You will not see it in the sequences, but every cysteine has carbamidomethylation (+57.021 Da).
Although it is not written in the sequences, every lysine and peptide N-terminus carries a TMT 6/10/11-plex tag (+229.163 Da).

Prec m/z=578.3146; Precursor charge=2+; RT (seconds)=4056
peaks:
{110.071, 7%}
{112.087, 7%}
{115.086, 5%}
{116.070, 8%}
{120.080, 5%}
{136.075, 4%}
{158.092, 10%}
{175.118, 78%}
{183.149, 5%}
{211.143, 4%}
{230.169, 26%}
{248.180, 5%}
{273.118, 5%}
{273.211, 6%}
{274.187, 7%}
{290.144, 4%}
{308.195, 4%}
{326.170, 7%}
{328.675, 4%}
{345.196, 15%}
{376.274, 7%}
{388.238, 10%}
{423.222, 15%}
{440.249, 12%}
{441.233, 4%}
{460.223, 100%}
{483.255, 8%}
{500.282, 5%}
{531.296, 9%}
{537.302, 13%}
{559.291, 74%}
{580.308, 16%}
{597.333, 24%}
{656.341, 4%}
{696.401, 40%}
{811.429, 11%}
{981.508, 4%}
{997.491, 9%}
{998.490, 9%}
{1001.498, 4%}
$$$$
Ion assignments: 175.118 (y1 +R), 290.144 (y2 +D), 500.282 (y4 +PL), 597.333 (y5 +P), 696.401 (y6 +V), 811.429 (y7 +D), 345.196 (b1 +D), 460.223 (b2 +D), 559.291 (b3 +V), 656.341 (b4 +P), 981.508 (b7 +PLD), 158.092 (y1-NH3), 273.118 (y2-NH3), 483.255 (y4-NH3), 580.308 (y5-NH3), 531.296 (a3), 183.149 (int PL-CO), 211.143 (int PL), 308.195 (int PPL), 326.170 (int PLD), 423.222 (int PPLD), 112.087 (imm R-NH3), 230.169 (tag ion)
Candidate: DDVPPLDR 99%
Modified residues: only the fixed ones
Chemical formula: C47[13C]4H83N12[15N]O17
Calculated mass: 1154.6134 Da
Precursor error: +1.0 ppm
Matched intensity: 80%
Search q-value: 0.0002
Protein's organism: Homo sapiens
Order not fixed by the main ion series: P5-L6

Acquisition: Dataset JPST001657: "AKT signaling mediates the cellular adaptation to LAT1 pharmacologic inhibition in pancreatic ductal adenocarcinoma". Biological source: Homo sapiens. enzyme=trypsin. The instrument used was Q Exactive.